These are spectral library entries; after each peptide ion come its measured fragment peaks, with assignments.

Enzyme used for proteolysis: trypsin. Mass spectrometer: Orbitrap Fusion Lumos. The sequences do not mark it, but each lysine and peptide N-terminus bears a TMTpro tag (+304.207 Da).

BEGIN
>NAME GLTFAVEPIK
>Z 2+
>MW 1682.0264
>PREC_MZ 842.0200
(226.824, 100.0);
(230.170, 18.3);
(305.214, 17.4) (intact tag);
(349.182, 26.0);
(418.297, 28.9);
(444.242, 17.0);
(448.250, 21.3);
(451.320, 34.8) (y1);
(475.319, 9.8) (b2);
(489.333, 27.2);
(534.356, 16.9);
(560.370, 20.5);
(576.367, 14.2) (b3);
(581.361, 15.9);
(613.365, 18.0);
(661.455, 59.0) (y3);
(666.409, 15.2);
(675.398, 46.2);
(678.340, 34.5);
(723.437, 16.9) (b4);
(758.434, 16.4);
(776.448, 23.1);
(790.496, 14.6) (y4);
(791.423, 45.6);
(794.473, 33.8) (b5);
(809.892, 9.8);
(813.428, 10.3);
(893.539, 22.9) (b6);
(904.507, 22.7);
(905.494, 41.4);
(1022.582, 43.5) (b7);
(1034.530, 23.1);
(1147.610, 12.8);
(1148.586, 13.3);
(1149.571, 19.2);
(1232.724, 9.8) (b9);
(1261.642, 15.5);
(1262.641, 33.8);
(1526.923, 13.2);
(1527.910, 31.4)
END
Reliability: near certain